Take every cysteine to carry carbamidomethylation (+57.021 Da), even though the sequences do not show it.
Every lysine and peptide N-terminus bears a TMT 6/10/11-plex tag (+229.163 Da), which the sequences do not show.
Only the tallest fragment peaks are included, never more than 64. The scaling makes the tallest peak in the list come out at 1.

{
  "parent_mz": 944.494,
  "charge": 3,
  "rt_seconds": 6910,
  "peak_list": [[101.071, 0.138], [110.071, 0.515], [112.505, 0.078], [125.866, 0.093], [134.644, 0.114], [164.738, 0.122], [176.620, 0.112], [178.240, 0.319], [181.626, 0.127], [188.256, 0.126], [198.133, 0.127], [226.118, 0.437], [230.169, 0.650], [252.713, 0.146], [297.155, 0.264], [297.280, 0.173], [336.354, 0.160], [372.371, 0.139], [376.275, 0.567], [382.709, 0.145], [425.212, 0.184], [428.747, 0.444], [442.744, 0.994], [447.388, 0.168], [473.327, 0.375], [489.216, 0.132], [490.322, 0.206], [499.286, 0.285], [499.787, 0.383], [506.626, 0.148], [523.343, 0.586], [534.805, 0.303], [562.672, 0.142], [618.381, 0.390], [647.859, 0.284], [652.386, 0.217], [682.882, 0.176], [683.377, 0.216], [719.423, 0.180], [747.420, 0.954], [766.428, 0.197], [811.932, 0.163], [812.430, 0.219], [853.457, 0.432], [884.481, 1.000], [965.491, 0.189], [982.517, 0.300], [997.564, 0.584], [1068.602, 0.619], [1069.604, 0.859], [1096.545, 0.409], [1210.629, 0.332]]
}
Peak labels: {"376.275": "y1 +K", "523.343": "y2 +F", "652.386": "y3 +E", "766.428": "y4 +N", "853.457": "y5 +S", "1096.545": "y7 +DQ", "490.322": "b2 +FL", "618.381": "b3 +Q", "747.420": "b4 +E", "884.481": "b5 +H", "442.744": "b5++", "997.564": "b6 +L", "499.286": "b6++", "1068.602": "b7 +A", "534.805": "b7++", "647.859": "b9++ +PQ[Deamidated]", "683.377": "b10++ +A", "965.491": "y15-H2O++", "719.423": "a4", "101.071": "Q immonium", "110.071": "H immonium", "230.169": "cleaved tag"}
Best candidate: FLQEHLAPQ[Deamidated]AQEIDQSNEFK - likely; else FLQEHLAPQAQ[Deamidated]EIDQSNEFK - long shot
Neutral mass: 2830.460 Da

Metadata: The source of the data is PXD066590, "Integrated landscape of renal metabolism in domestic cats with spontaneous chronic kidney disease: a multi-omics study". Sample species: Felis catus. The sample: material: kidney cortex. The digestion used trypsin. Acquired on Orbitrap Fusion Lumos.